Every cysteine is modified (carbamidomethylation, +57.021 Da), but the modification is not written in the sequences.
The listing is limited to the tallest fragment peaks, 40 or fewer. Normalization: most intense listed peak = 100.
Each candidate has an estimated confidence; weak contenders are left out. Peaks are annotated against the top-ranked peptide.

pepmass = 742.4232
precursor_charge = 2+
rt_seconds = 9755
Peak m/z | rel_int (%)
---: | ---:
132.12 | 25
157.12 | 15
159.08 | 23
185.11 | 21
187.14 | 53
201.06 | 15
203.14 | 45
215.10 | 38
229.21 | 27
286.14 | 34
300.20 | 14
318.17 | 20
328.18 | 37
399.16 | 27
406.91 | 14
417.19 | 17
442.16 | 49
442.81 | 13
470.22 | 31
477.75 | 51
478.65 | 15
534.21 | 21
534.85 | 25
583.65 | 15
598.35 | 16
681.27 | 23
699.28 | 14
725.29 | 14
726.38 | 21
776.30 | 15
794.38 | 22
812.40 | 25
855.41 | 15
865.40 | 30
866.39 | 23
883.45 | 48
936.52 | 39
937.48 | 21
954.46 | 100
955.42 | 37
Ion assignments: {"y1": 132.12, "y2-H2O": 185.11, "a2": 201.06, "y2": 203.14, "b2": 229.21, "y3-H2O": 300.20, "y3": 318.17, "y4-H2O": 399.16, "y4": 417.19, "b4": 470.22, "b5": 598.35, "b6-H2O": 681.27, "b6": 699.28, "b7-H2O": 794.38, "b7": 812.40, "b8-H2O": 865.40, "b8": 883.45, "b9-H2O": 936.52, "b9": 954.46, "b9 iso1": 955.42}
Candidate peptides: {"EVIQQTLAAIVDAI": 0.99}
Monoisotopic mass: 1482.8294 Da | Mass error: +1.7 ppm | Cleavages seen: 11 of 13 | Neutral mass: 1482.832 Da | Residues the ladder does not order: E1-V2, I3-Q4

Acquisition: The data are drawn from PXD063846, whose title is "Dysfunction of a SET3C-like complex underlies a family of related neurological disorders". Organism: Mus musculus. The enzyme used for digestion was trypsin. The fragmentation method was HCD. Fragment m/z values are accurate only to about 0.5.